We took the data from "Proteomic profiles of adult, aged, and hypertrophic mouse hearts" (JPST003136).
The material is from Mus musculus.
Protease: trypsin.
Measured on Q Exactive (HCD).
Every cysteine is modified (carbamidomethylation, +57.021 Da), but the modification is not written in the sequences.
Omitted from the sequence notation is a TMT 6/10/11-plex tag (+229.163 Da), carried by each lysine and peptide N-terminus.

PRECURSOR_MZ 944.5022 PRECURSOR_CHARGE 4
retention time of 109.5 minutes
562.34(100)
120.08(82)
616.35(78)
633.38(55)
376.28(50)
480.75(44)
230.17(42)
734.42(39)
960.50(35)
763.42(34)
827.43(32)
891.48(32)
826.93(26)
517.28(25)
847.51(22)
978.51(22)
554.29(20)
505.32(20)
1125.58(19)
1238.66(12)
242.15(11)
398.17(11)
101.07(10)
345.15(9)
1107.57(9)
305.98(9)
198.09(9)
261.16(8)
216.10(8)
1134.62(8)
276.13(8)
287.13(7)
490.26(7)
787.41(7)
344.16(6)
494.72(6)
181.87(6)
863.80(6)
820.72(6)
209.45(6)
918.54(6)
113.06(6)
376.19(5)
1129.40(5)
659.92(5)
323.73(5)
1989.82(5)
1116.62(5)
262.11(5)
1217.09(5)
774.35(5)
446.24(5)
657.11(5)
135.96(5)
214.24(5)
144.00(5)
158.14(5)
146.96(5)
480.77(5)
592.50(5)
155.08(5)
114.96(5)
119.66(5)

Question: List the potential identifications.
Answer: ASEVFQSFLQSQAFIESSILQADTALTAGEK (0.99)

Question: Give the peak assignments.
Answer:
Imm-Q	101.07
Imm-F	120.08
int(QS-H2O)	198.09
int(QS)	216.10
tag ion	230.17
int(LQ)	242.15
int(FL)	261.16
int(FQ)	276.13
int(SQA)	287.13
int(QSQ)	344.16
y1	376.28
y2	505.32
b3	517.28
y3	562.34
b4	616.35
y4	633.38
y5	734.42
b5	763.42
y6	847.51
b6	891.48
y7	918.54
b7-H2O	960.50
b7	978.51
b8-H2O	1107.57
y9-H2O	1116.62
b8	1125.58
y9	1134.62
b9	1238.66

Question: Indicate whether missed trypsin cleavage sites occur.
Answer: None were missed.

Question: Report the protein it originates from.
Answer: Guanylate-binding protein 6 (Gbp6, A0A0G2JDV3), residues 452 to 482; the same sequence is also encoded elsewhere (other genes: 1).

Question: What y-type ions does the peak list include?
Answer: y1, y2, y3, y4, y5, y6, y7 and y9.